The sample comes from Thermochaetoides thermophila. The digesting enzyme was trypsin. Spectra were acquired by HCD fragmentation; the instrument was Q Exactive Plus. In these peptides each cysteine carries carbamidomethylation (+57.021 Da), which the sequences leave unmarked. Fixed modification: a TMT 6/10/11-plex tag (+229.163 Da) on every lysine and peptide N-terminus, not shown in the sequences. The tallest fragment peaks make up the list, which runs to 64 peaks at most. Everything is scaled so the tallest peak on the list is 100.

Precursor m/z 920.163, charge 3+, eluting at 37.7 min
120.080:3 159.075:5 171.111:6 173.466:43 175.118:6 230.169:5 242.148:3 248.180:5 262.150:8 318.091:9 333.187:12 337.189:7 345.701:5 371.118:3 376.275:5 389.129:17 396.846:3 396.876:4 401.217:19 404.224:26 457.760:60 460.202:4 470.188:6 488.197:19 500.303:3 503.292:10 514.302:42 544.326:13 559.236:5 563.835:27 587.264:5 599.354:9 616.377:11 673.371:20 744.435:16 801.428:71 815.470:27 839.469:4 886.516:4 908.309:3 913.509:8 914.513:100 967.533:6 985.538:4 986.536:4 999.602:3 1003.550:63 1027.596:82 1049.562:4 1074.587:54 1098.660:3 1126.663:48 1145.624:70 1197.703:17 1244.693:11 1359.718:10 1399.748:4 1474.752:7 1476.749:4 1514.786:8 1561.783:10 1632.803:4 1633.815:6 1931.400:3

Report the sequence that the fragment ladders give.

The precursor ion (m/z 920.163, charge 3+) has a neutral mass of 2757.467 Da.

The y series is read from the C-terminus and starts from water plus a proton (19.018):
y1 175.118: +156.100 = R
y2 262.150: +87.032 = S
y3 333.187: +71.037 = A
y4 404.224: +71.037 = A
y5 503.292: +99.068 = V
y6 616.377: +113.085 = L/I
y7 744.435: +128.058 = Q
y8 815.470: +71.035 = A
y10 1003.550: +188.080 = perhaps G + M, or S + T (order unknown)
y11 1074.587: +71.037 = A
y12 1145.624: +71.037 = A
y13 1244.693: +99.069 = V
y14 1359.718: +115.025 = D
y15 1474.752: +115.034 = perhaps D
y16 1561.783: +87.031 = S
y17 1632.803: +71.020 = A
The gap from the last y ion to the whole peptide (MH+) is 1125.67, which corresponds to a gap, not read here

b-ion ladder, read starting at the N-terminus, from a single proton (1.007):
b(n) 544.326: +543.319 = perhaps Q + W, after taking off the terminal +229.16 (order unknown)
b(n) 673.371: +129.045 = E
b(n) 801.428: +128.057 = Q
b(n) 914.513: +113.085 = L/I
b(n) 1027.596: +113.083 = L/I
b(n) 1126.663: +99.067 = V
b(n) 1197.703: +71.040 = A
b(n) 1399.748: +202.045 = perhaps D + S (order unknown)
b(n) 1514.786: +115.038 = D

Combined: <543.319>EQLLVAS<115.034>DVAA<188.080>AQLVAASR. These steps give only the mass of each gap. Each L may be isoleucine.

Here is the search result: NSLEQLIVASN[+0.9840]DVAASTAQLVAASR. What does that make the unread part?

543.319: [+229.1629]-NSL, 543.322 by calculation
115.034: N[+0.9840], 115.027 by calculation
188.080: ST, 188.080 by calculation
The whole peptide comes to 2757.471 Da, against 2757.467 measured.

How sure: 99%
Peak annotations: 175.118 is y1 +R | 262.150 is y2 +S | 333.187 is y3 +A | 404.224 is y4 +A | 503.292 is y5 +V | 616.377 is y6 +L | 744.435 is y7 +Q | 815.470 is y8 +A | 1003.550 is y10 +ST | 1074.587 is y11 +A | 1145.624 is y12 +A | 1244.693 is y13 +V | 1359.718 is y14 +D | 1474.752 is y15 +N[+0.9840] | 1561.783 is y16 +S | 1632.803 is y17 +A | 544.326 is b3 +NSL | 673.371 is b4 +E | 801.428 is b5 +Q | 914.513 is b6 +L | 1027.596 is b7 +I | 1126.663 is b8 +V | 1197.703 is b9 +A | 1399.748 is b11 +SN[+0.9840] | 1514.786 is b12 +D | 599.354 is y6-NH3 | 985.538 is y10-H2O | 886.516 is a6 | 999.602 is a7 | 159.075 is AS internal | 171.111 is VA internal | 242.148 is QL internal | 318.091 is SN[+0.9840]D internal | 389.129 is ASN[+0.9840]D internal | 230.169 is intact tag | 986.536 is y10-H2O isotope | 1633.815 is y17 isotope